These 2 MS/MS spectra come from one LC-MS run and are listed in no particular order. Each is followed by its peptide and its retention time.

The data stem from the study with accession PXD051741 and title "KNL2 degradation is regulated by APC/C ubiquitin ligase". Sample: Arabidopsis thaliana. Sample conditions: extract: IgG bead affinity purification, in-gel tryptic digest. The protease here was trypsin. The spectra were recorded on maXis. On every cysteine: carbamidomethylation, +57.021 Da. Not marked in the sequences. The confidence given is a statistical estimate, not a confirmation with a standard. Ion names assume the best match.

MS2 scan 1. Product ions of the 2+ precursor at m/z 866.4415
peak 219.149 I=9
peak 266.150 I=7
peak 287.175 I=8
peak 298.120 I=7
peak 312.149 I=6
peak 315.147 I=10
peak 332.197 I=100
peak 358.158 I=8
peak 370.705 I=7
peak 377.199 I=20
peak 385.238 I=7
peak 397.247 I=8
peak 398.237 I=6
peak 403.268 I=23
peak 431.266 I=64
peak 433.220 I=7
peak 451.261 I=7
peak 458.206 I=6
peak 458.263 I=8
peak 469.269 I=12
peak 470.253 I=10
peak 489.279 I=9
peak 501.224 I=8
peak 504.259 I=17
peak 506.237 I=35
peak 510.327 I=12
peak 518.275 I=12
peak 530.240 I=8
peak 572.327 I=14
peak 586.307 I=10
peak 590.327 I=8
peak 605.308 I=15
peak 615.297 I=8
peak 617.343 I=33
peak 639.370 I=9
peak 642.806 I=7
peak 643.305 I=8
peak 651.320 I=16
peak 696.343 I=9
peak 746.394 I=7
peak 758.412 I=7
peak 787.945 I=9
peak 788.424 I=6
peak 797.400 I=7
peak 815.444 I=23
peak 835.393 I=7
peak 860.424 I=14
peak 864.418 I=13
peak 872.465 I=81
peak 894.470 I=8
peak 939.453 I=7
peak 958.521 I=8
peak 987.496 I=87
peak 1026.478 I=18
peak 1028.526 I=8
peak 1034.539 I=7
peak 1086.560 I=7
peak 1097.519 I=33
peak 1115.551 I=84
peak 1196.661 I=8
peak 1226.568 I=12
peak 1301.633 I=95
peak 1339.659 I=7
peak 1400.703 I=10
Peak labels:
- y3, 377.199
- y4, 506.237
- y5, 605.308
- y7, 815.444
- y8, 872.465
- y9, 987.496
- y10, 1115.551
- y11, 1301.633
- y11^2, 651.320
- y12, 1400.703
- b3, 332.197
- b4, 431.266
- b5, 617.343
- b7, 860.424
- y11-NH3^2, 642.806
- a4, 403.268
- WQ internal, 315.147
- FVW internal, 433.220
- y11-NH3^2+i, 643.305
Candidate sequences:
* AIFVWQDGPLVEAMR (0.90)
Eluted at 65.8 min

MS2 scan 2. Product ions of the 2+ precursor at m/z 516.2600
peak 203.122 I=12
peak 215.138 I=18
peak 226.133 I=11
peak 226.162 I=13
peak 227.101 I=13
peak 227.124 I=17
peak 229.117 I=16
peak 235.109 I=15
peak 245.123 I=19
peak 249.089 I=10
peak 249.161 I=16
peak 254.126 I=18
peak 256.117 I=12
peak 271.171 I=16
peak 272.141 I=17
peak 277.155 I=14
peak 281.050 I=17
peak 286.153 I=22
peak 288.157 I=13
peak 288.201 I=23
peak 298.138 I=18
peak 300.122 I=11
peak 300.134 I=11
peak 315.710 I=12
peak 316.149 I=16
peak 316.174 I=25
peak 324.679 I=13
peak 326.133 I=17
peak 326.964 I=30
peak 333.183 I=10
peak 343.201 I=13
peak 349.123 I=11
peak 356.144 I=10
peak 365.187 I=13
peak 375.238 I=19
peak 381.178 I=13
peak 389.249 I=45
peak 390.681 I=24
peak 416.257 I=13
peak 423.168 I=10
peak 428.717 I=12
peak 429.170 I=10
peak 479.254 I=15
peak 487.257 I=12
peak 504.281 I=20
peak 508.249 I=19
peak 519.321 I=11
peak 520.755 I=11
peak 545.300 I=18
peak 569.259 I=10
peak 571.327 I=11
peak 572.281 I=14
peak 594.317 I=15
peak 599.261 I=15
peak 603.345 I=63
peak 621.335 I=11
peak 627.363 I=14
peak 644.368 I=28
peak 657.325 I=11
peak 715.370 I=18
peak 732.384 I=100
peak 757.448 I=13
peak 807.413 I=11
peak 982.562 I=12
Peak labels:
- y2, 288.201
- y3, 375.238
- y5, 603.345
- y6, 732.384
- b3, 300.134
- b4, 429.170
- y2-NH3, 271.171
- y6-NH3, 715.370
- LDS-H2O internal, 298.138
- LDS internal, 316.149
Candidate sequences:
* NANELDSIR (0.90)
Eluted at 49.2 min